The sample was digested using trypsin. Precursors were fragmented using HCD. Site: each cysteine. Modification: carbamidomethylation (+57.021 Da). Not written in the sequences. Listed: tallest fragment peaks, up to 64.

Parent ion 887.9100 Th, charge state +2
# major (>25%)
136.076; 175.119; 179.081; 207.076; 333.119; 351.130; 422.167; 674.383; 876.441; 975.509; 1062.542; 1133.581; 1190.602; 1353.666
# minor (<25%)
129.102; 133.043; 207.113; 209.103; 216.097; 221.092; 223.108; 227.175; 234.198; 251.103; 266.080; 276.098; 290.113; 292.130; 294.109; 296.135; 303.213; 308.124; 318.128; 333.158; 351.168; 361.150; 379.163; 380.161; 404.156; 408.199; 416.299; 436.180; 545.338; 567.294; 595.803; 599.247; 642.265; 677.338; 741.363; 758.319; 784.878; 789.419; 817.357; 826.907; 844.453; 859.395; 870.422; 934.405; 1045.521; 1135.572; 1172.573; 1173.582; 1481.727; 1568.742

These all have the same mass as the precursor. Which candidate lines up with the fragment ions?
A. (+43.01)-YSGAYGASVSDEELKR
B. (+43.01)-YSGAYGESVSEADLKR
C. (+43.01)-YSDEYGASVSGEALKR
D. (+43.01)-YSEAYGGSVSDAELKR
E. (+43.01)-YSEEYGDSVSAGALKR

Option A. Matched b and y ions stand at 23 for A, 17 for B, 9 for C, 10 for D and 9 for E.

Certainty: 90%
Fragment annotation:
Y immonium 136.076
y1 175.119
a1 179.081
b1 207.076
int SGA 216.097
int YG 221.092
b2-H2O 276.098
int GAY 292.130
b2 294.109
y2 303.213
b3-H2O 333.119
b3 351.130
int SGAY 379.163
b4-H2O 404.156
y3 416.299
b4 422.167
y4 545.338
y10++ 567.294
y11++ 595.803
y5 674.383
y12++ 677.338
y14++ 741.363
y15++ 784.878
y6 789.419
y7 876.441
y8 975.509
y9-NH3 1045.521
y9 1062.542
y10 1133.581
y11-NH3 1173.582
y11 1190.602
y12 1353.666
y14 1481.727
y15 1568.742